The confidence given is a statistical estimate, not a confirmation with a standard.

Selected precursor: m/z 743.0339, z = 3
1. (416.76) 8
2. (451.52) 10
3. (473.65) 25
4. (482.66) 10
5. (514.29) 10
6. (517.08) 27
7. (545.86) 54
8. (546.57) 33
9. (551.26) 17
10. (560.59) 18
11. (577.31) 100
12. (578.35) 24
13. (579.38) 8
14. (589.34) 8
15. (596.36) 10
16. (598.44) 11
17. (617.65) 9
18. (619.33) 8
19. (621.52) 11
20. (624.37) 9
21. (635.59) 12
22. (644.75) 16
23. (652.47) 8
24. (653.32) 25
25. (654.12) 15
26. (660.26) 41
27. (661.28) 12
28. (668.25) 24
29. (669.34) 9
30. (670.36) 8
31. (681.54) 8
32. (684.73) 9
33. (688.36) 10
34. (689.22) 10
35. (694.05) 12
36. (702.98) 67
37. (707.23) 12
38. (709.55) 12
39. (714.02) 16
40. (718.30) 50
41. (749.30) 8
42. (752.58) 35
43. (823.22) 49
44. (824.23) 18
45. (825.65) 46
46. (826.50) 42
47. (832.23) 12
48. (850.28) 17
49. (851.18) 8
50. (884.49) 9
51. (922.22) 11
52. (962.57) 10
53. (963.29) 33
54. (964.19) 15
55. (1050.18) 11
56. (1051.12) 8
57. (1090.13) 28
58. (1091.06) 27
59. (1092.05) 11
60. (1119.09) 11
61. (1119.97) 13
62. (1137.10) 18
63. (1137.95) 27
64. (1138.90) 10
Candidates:
1. [iTRAQ8plex]-EEDATLSSPAVVM[Oxidation]PTM[Oxidation]GR (highly likely, 90%)
Formula: C85[13C]7H155N24[15N]O34S2; Calculated monoisotopic mass: 2226.0815 Da; Intensity explained: 47%; Bond coverage: 10 of 17; Protein match: Methylmalonate-semialdehyde/malonate-semialdehyde dehydrogenase [acylating], mitochondrial (Aldh6a1, Q02253); Position in protein: 518-535; Precursor neutral mass: 2226.080 Da; Residues whose order the peaks leave open: E1-A4, P14-R18
Peak identities:
y10^2: 545.86
y5: 577.31
y5 iso1: 578.35
y11^2: 589.34
b9^2: 617.65
b10^2: 653.32
b3-H2O: 660.26
b3-H2O iso1: 661.28
b11^2: 702.98
b4: 749.30
b12^2: 752.58
y7: 823.22
y7 iso1: 824.23
b13^2: 825.65
b5-H2O: 832.23
b5: 850.28
b5 iso1: 851.18
y8: 922.22
b6: 963.29
b6 iso1: 964.19

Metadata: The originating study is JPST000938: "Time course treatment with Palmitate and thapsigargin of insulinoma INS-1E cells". The sample is from Rattus rattus. Digestion: trypsin. Data were collected with CID fragmentation on LTQ Orbitrap Velos. Expect fragment mass errors of up to 0.5 m/z.